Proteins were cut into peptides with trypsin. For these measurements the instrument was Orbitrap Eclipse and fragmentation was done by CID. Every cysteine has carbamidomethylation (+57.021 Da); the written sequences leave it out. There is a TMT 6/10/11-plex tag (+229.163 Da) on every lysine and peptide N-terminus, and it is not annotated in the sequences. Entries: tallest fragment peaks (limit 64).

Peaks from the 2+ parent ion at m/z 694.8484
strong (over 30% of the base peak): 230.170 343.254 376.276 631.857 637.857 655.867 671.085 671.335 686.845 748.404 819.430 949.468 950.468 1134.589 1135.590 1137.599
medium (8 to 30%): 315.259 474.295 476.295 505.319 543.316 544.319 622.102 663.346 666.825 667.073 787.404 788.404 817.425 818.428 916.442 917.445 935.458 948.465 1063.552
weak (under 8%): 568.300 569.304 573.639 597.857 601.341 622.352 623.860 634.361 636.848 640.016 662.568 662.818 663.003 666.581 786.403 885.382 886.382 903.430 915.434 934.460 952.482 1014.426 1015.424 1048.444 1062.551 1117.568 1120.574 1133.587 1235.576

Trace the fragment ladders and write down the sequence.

Precursor (2+) at m/z 694.8484: neutral mass 1387.682 Da.

y series, C-terminal residue first, counted from water plus a proton (19.018):
y1 376.276: +357.258 = K(+229.16)
y2 505.319: +129.043 = E
y3 634.361: +129.042 = E
y(n) 748.404: +114.043 = maybe N, or G + G
The whole peptide (MH+) lies 640.29 above the last y ion, matching an unassigned stretch

b series, read from the N-terminus, beginning at a proton (1.007):
b1 343.254: +342.247 = L/I with the terminal +229.16
b2 474.295: +131.041 = M

The complement of y 748.404 lies 167.00 from b 474.295: S(+79.97)

Together the steps give LMS[Phospho][114.043 Da]EEK, with each open stretch written as its mass. Each L may be isoleucine.

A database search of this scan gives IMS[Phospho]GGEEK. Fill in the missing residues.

GG weighs 114.043, for the gap of 114.043.
The whole peptide comes to 1387.682 Da, against 1387.682 measured.

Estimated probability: 99%
Assigned peaks:
376.276	y1
505.319	y2
634.361	y3
748.404	y5
343.254	b1
474.295	b2
817.425	y6-H3PO4
948.465	y7-H3PO4
543.316	b3-H3PO4
786.403	b6-H3PO4
315.259	a1
230.170	whole tag